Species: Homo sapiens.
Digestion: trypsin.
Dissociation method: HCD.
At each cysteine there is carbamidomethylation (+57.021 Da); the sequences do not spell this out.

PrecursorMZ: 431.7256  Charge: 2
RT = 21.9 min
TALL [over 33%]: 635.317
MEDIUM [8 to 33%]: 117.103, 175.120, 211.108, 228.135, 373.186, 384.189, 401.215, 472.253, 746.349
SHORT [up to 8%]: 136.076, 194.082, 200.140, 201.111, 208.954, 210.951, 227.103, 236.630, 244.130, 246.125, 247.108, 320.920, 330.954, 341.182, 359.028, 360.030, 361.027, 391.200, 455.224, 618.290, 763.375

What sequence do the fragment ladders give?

From precursor m/z 431.7256 and charge 2+, the neutral mass comes to 861.437 Da.

y ladder, read from the C-terminal end, beginning with water plus a proton (19.018):
y1 175.120: +156.102 = R
y3 401.215: +226.095 = maybe E + P; order not shown
y4 472.253: +71.038 = A
y5 635.317: +163.064 = Y
y6 763.375: +128.058 = Q
What remains between the final y ion and the whole peptide (MH+)? 99.07 = V

b ladder, starting at 1.007 for a proton, read from the N-terminus:
b2 228.135: +227.128 = maybe A + R, or L/I + N, or Q + V; order not shown
b3 391.200: +163.065 = Y

These steps get as far as VQYA{226.095}R, leaving the gaps open.

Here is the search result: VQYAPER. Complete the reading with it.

226.095 = PE (calculated 226.095)
Peptide mass: 861.434 Da (calculated).

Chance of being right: 0.99
Ions assigned:
136.076 imm(Y)
175.120 y(1)+
200.140 a(2)+
211.108 b(2)-NH3+
227.103 int(PE)
228.135 b(2)+
236.630 y(4)++
373.186 b(3)-H2O+
384.189 y(3)-NH3+
391.200 b(3)+
401.215 y(3)+
455.224 y(4)-NH3+
472.253 y(4)+
618.290 y(5)-NH3+
635.317 y(5)+
746.349 y(6)-NH3+
763.375 y(6)+